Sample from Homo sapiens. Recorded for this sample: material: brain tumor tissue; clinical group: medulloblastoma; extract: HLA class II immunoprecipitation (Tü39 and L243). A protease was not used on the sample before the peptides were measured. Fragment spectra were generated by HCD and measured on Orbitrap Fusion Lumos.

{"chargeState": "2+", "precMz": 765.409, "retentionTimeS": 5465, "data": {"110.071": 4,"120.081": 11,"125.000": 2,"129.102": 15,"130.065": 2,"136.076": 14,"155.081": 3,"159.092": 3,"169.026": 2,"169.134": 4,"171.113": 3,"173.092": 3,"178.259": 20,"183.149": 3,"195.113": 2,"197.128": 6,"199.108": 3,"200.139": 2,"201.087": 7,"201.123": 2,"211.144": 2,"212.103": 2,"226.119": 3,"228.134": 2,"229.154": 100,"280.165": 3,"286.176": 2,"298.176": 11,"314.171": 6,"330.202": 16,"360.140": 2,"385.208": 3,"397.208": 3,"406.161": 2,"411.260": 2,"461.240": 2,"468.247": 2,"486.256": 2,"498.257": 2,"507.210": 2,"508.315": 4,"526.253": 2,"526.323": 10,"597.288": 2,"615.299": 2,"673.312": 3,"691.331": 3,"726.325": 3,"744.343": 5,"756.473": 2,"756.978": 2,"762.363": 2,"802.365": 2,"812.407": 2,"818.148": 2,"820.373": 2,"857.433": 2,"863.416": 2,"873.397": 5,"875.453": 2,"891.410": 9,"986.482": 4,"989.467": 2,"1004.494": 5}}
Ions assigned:
229.154 y2 +PI
330.202 y3 +T
526.323 y5 +PV
201.087 b2 +AE
314.171 b3 +L
385.208 b4 +A
486.256 b5 +T
615.299 b6 +E
744.343 b7 +E
891.410 b8 +F
1004.494 b9 +L
211.144 y2-H2O
411.260 y4-H2O
508.315 y5-H2O
468.247 b5-H2O
597.288 b6-H2O
726.325 b7-H2O
873.397 b8-H2O
986.482 b9-H2O
173.092 a2
286.176 a3
863.416 a8
169.134 int(PV-CO)
171.113 int(TP-CO)
197.128 int(PV)
199.108 int(TP)
201.123 int(VT)
280.165 int(PVT-H2O)
298.176 int(PVT)
360.140 int(TEE)
406.161 int(EEF)
507.210 int(TEEF)
120.081 imm F
Putative IDs:
#1 AELATEEFLPVTPI: 99%
Modifications: none; Calculated monoisotopic mass: 1528.8025 Da; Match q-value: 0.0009; Protein's organism: Homo sapiens